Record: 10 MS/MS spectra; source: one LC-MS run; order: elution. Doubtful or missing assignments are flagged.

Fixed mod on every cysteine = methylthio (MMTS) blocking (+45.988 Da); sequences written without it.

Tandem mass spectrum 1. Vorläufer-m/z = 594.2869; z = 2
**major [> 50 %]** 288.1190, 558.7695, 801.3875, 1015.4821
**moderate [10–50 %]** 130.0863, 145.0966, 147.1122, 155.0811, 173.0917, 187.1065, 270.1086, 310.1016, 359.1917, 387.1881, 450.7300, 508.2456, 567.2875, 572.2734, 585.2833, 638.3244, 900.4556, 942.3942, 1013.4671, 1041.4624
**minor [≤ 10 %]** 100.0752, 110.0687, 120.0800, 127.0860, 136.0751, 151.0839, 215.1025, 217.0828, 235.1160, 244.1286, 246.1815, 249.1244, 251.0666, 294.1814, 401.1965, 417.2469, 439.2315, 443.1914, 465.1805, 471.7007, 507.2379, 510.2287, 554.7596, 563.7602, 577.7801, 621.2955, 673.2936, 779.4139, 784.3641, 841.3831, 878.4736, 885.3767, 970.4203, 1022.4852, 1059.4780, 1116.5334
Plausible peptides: none found
Neutral mass: 1186.559 Da

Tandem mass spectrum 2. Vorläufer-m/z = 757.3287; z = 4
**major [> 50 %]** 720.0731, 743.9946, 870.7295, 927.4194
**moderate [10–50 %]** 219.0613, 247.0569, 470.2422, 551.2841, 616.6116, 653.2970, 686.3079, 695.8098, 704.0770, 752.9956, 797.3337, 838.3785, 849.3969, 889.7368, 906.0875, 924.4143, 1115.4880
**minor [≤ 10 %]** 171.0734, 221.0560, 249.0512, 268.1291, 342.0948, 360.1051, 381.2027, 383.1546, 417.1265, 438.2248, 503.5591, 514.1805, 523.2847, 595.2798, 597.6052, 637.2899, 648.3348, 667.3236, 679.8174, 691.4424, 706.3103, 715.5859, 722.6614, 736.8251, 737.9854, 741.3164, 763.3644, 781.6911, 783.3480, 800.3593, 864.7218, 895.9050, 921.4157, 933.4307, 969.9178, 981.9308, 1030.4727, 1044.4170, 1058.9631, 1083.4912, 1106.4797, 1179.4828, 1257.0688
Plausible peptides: {"CPP[Oxidation]GPP[Oxidation]GLP[Oxidation]GPDGPQGHP[Oxidation]GM[Oxidation]DGRP[Oxidation]GNP[Oxidation]GPR": "65%"}
Neutral mass: 3025.286 Da
Assigned peaks:
a2 219.0613
b2 247.0569
internal-PP[Oxidation]G 268.1291
b3-H2O 342.0948
b3 360.1051
internal-P[Oxidation]GPD 383.1546
b4 417.1265
y9++ 470.2422
y14+++ 503.5591
b5 514.1805
internal-P[Oxidation]GPP[Oxidation]GL 551.2841
y17+++ 597.6052
y18+++ 616.6116
y13++ 686.3079
y21+++ 706.3103
y22+++ 743.9946
y23+++ 781.6911
y15++ 783.3480
b8 797.3337
y25+++ 838.3785
y26+++ 870.7295
y27+++ 889.7368
y17++ 895.9050
y18++ 924.4143
y28+++ 927.4194
y19++ 981.9308
b21++ 1044.4170
y21++ 1058.9631
y22-CH4SO++ 1083.4912
y22-H2O++ 1106.4797
y22++ 1115.4880
b12 1179.4828
y25++ 1257.0688

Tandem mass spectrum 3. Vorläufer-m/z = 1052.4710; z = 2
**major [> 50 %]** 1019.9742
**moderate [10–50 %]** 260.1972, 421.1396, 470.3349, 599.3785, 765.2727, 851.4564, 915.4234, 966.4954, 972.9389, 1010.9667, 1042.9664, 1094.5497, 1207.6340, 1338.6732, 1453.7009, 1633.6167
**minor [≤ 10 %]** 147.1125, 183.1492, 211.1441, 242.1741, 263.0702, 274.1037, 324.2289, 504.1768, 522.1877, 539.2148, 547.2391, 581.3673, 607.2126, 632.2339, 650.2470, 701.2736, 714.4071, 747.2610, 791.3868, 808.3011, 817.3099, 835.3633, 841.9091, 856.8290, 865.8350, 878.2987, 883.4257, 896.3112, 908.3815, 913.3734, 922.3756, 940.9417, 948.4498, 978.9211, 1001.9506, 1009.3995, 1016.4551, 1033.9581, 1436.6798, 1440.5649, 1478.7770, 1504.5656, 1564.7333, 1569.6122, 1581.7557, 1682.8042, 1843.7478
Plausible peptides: {"ASDM[Oxidation]TQDMIQDHDEPILK at M+1": "99%"}
Neutral mass: 2102.927 Da (M+1 peak)
Assigned peaks:
y1 147.1125
internal-PI-CO 183.1492
internal-PI 211.1441
y2 260.1972
internal-DM[Oxidation] 263.0702
b3 274.1037
internal-PIL 324.2289
b4 421.1396
y4 470.3349
b5-H2O 504.1768
b5 522.1877
y5-H2O 581.3673
y5 599.3785
b6-H2O 632.2339
b6 650.2470
b7-CH4SO 701.2736
y6 714.4071
b7-H2O 747.2610
b7 765.2727
y13++ 791.3868
b14-H2O++ 808.3011
b14++ 817.3099
y14++ 841.9091
y7 851.4564
b15-H2O++ 856.8290
b15++ 865.8350
b8-H2O 878.2987
y15-CH4SO++ 883.4257
b8 896.3112
b16-H2O++ 913.3734
y15++ 915.4234
b16++ 922.3756
y16-CH4SO++ 940.9417
y8 966.4954
y16++ 972.9389
b17++ 978.9211
b9 1009.3995
y17++ 1016.4551
p-CH4SO++ 1019.9742
p-H2O++ 1042.9664
y9 1094.5497
y10 1207.6340
y11 1338.6732
y12-NH3 1436.6798
b13-CH4SO 1440.5649
y12 1453.7009
b13 1504.5656
y13-NH3 1564.7333
b14-CH4SO 1569.6122
y13 1581.7557
b14 1633.6167
y14 1682.8042
b16 1843.7478

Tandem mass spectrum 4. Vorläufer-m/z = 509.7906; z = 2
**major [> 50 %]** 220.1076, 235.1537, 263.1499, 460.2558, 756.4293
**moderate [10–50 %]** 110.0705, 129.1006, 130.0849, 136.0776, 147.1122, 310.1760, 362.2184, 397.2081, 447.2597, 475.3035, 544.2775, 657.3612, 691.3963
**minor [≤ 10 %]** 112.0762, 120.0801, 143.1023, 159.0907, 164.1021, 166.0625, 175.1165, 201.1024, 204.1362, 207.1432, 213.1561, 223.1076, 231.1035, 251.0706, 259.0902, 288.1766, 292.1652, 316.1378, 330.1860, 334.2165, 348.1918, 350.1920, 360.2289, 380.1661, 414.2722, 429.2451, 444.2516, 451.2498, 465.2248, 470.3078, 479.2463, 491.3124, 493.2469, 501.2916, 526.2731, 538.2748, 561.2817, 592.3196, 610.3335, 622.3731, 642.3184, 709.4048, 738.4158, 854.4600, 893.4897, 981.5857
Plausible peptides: {"[Delta:H(2)C(2)]-VHVIFSYK": "85%"}
Neutral mass: 1017.567 Da
Assigned peaks:
imm. H 110.0705
imm. F 120.0801
y1-H2O 129.1006
y1-NH3 130.0849
imm. Y 136.0776
y1 147.1122
a2 235.1537
b2 263.1499
y2-H2O 292.1652
y2 310.1760
internal-IFS 348.1918
internal-VIF 360.2289
b3 362.2184
y3 397.2081
internal-VIFS 447.2597
b4 475.3035
y4 544.2775
b5 622.3731
y5 657.3612
b6-H2O 691.3963
b6 709.4048
y6-H2O 738.4158
y6 756.4293
b7-H2O 854.4600
y7 893.4897

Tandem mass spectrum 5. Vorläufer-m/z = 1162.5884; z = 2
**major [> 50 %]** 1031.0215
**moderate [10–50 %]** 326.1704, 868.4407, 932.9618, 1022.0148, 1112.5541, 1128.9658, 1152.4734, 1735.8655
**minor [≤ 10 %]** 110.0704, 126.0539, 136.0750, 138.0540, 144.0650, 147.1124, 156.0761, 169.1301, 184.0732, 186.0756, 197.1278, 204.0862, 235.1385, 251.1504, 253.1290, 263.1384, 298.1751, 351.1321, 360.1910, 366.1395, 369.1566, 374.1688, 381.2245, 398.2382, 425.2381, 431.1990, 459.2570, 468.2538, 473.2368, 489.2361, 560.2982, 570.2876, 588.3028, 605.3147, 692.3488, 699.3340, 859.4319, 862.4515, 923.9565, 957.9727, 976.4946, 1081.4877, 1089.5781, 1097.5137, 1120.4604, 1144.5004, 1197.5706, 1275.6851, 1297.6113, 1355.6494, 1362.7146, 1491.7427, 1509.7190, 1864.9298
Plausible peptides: {"VYPVEPFESSVINGLSHSPHK at M+1": "99%"}
Neutral mass: 2323.162 Da (M+1 peak)
Assigned peaks:
imm. H 110.0704
imm. Y 136.0750
y1 147.1124
internal-PV 197.1278
b2 263.1384
internal-PVE 326.1704
b3 360.1910
internal-EPF 374.1688
y3 381.2245
internal-INGL 398.2382
b4 459.2570
y4 468.2538
internal-VEPF 473.2368
internal-YPVE 489.2361
b5-H2O 570.2876
b5 588.3028
y5 605.3147
y6 692.3488
internal-PVEPFE 699.3340
y16-H2O++ 859.4319
y8 862.4515
y16++ 868.4407
y17-H2O++ 923.9565
y17++ 932.9618
y9 976.4946
y19-H2O++ 1022.0148
y19++ 1031.0215
y10 1089.5781
y20++ 1112.5541
y12 1275.6851
y13 1362.7146
y14 1491.7427
y16 1735.8655
y17 1864.9298

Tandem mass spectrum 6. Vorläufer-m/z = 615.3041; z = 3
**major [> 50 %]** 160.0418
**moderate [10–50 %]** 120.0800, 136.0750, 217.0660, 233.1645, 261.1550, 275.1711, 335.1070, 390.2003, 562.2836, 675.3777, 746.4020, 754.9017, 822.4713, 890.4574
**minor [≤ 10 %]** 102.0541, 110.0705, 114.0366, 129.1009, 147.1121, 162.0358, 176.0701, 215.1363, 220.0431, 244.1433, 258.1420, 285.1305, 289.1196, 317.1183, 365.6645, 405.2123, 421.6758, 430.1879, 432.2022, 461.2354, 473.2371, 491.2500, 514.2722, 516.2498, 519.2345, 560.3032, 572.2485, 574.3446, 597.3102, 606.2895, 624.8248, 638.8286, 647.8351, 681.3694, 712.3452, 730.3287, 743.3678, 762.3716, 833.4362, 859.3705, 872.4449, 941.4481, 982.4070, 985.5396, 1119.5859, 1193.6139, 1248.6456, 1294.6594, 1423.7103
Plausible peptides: {"FHFSPNEYFTNTVLK": "95%"}
Neutral mass: 1842.890 Da
Assigned peaks:
imm. E 102.0541
imm. H 110.0705
imm. F 120.0800
y1-H2O 129.1009
imm. Y 136.0750
y1 147.1121
b2 285.1305
b6++ 365.6645
b7-NH3++ 421.6758
b7++ 430.1879
b3 432.2022
b4 519.2345
y10-NH3++ 606.2895
b6 730.3287
y7 822.4713
b7 859.3705
y8 985.5396

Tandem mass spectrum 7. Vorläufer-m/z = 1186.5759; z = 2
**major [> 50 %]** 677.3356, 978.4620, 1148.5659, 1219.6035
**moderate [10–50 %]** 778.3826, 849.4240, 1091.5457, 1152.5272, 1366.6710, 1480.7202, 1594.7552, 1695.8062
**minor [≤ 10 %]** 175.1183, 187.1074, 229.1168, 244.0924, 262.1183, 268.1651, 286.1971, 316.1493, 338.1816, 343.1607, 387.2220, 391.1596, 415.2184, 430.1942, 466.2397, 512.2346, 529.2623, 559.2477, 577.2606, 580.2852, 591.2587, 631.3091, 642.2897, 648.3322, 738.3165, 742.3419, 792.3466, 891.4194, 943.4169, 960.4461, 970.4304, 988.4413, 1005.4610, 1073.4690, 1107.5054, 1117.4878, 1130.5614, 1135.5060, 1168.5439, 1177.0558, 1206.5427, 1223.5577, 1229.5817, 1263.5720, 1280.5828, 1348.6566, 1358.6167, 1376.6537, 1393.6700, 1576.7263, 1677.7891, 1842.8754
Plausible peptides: {"VSVENFTNNFAGIEATPNQYR at M+1": "99%"}
Neutral mass: 2371.137 Da (M+1 peak)
Assigned peaks:
y1 175.1183
b2 187.1074
internal-VE 229.1168
internal-EN 244.0924
internal-NF 262.1183
b3-H2O 268.1651
internal-SVE 316.1493
y2 338.1816
internal-VEN 343.1607
a4 387.2220
internal-ENF 391.1596
b4 415.2184
internal-SVEN 430.1942
y3 466.2397
b5-NH3 512.2346
b5 529.2623
y4 580.2852
y5 677.3356
y6 778.3826
y7 849.4240
b8 891.4194
y8-H2O 960.4461
y8 978.4620
b9-NH3 988.4413
b9 1005.4610
y9 1091.5457
y10-H2O 1130.5614
b10-NH3 1135.5060
y10 1148.5659
b10 1152.5272
p-H2O++ 1177.0558
b11-NH3 1206.5427
y11 1219.6035
b11 1223.5577
b12-NH3 1263.5720
b12 1280.5828
y12-H2O 1348.6566
y12 1366.6710
b13-NH3 1376.6537
b13 1393.6700
y13 1480.7202
b15-NH3 1576.7263
y14 1594.7552
y15 1695.8062
y16 1842.8754

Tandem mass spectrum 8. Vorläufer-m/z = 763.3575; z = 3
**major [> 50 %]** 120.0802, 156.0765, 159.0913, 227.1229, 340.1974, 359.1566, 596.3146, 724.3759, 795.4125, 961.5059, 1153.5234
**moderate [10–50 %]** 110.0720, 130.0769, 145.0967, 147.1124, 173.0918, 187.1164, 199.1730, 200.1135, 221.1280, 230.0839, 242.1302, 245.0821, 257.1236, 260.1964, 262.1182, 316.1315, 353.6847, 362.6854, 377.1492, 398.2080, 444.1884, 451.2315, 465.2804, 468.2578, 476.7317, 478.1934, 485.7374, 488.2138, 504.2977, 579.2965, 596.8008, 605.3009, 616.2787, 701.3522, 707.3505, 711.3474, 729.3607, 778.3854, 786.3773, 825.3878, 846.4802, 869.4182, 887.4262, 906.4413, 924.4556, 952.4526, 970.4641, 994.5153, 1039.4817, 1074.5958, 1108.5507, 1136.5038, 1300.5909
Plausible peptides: {"TAWEQLGTTFNDEAQQQLAH": "99%"}
Neutral mass: 2287.051 Da
Assigned peaks:
imm. H 110.0720
imm. F 120.0802
a2 145.0967
y1 156.0765
imm. W 159.0913
b2 173.0918
internal-QQ 257.1236
internal-FN 262.1182
internal-WE 316.1315
y3 340.1974
y7++ 398.2080
internal-WEQ 444.1884
y4-NH3 451.2315
y4 468.2578
internal-TFND 478.1934
b4 488.2138
y5 596.3146
b5 616.2787
y6-NH3 707.3505
b6-H2O 711.3474
y6 724.3759
b6 729.3607
y7-NH3 778.3854
b7 786.3773
y7 795.4125
b8-H2O 869.4182
b8 887.4262
y8-H2O 906.4413
y8 924.4556
b9-H2O 970.4641
y9 1039.4817
y10-NH3 1136.5038
y10 1153.5234
y11 1300.5909

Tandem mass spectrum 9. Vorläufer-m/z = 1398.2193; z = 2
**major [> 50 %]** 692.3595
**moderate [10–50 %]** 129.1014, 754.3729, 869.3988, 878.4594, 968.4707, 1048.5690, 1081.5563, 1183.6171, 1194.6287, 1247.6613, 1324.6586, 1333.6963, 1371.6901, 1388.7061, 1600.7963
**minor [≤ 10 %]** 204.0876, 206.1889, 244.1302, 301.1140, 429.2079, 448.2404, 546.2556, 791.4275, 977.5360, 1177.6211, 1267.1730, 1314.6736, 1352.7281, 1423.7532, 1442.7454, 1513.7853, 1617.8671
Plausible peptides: {"GAGDKPIDDVIISAAGHEAVSVPFSVDK at M+1": "99%"}
Neutral mass: 2794.424 Da (M+1 peak)
Assigned peaks:
y1-H2O 129.1014
y2-H2O 244.1302
b4 301.1140
b5 429.2079
y4 448.2404
internal-PFSVD 546.2556
y6 692.3595
b8 754.3729
y7 791.4275
b9 869.3988
y8 878.4594
b10 968.4707
y9 977.5360
y10 1048.5690
b11 1081.5563
y11 1177.6211
y23++ 1183.6171
b12 1194.6287
y24++ 1247.6613
b26++ 1267.1730
y12 1314.6736
b27++ 1324.6586
y26++ 1333.6963
b14 1352.7281
y13 1371.6901
p-H2O++ 1388.7061
b15 1423.7532
y14 1442.7454
y15 1513.7853
y16 1600.7963

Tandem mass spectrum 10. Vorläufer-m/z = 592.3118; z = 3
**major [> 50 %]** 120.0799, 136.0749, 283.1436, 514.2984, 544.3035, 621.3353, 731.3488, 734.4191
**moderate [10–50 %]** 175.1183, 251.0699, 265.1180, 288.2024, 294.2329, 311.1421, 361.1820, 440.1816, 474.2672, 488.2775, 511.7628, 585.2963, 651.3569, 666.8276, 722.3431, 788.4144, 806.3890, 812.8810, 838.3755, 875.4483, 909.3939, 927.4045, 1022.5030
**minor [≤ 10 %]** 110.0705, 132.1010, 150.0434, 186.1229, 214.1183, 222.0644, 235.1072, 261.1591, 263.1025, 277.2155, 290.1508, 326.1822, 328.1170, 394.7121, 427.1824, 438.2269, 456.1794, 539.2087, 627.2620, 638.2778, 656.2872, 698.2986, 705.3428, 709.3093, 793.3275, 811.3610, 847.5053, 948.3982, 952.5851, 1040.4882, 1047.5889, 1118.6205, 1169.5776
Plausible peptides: {"AGTPDDVAEAILFLADR at M+1": "90%"}
Neutral mass: 1773.914 Da (M+1 peak)
Assigned peaks:
imm. F 120.0799
y1 175.1183
y3 361.1820
internal-PDDV 427.1824
y4 474.2672
b6-H2O 539.2087
y5 621.3353
internal-PDDVAE 627.2620
b7-H2O 638.2778
b7 656.2872
b8-H2O 709.3093
y6 734.4191
y7 847.5053
b10-H2O 909.3939
b10 927.4045
b11 1040.4882
y9 1047.5889
y10 1118.6205

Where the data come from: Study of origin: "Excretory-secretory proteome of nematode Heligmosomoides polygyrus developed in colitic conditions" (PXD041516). Species sampled: Heligmosomoides polygyrus bakeri. L4 larvae collected 6 days post infection, cultured in vitro by sex; excretory-secretory proteins trypsin digested; LC-MS/MS on LTQ Orbitrap Elite (HCD); Mascot search against NCBInr Nematoda. Sample conditions: material: excretory-secretory products; time: L4 stage (6 days post infection). The proteins were cleaved with trypsin. The instrument in this experiment was LTQ Orbitrap Elite.